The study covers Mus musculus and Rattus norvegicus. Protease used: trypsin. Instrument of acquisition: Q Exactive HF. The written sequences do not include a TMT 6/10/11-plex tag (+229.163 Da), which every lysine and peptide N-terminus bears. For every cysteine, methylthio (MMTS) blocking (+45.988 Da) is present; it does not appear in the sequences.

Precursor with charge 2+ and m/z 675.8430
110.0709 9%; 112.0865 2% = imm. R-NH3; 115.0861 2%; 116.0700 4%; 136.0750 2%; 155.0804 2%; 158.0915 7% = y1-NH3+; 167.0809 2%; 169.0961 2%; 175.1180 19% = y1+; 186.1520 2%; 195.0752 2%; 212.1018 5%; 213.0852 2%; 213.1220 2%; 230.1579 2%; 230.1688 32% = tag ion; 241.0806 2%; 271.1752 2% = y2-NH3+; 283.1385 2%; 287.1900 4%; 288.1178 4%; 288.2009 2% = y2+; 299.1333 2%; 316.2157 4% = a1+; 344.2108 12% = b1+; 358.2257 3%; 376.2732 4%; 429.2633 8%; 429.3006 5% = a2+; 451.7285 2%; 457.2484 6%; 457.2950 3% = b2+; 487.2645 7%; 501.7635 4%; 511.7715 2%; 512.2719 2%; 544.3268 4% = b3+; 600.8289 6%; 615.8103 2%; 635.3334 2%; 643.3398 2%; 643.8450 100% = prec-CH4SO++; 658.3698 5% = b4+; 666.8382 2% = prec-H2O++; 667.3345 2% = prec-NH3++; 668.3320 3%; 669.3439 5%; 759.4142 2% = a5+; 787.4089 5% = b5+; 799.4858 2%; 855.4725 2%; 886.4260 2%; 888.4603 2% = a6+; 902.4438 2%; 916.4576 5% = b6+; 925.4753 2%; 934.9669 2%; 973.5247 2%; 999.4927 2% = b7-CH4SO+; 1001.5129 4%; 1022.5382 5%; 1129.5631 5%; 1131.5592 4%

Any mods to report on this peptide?
Yes, the peptide bears oxidation on M7.

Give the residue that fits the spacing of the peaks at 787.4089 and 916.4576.
The gap equals 129.0487 and corresponds to glutamate (E), which has a residue mass of 129.0426.

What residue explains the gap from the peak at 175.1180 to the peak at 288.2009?
The gap comes to 113.0829. The residue that fits is leucine or isoleucine (L/I), residue mass 113.0841.

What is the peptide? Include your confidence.
NLSNEEM(+15.99)IR
Reliability: 0.99
Looks chimeric with: GGREESGVPGPNSLPANR (3+), giving 457.2484 is y4+; 902.4438 is b7+; 925.4753 is y9+; 1001.5129 is b8+; 1022.5382 is y10+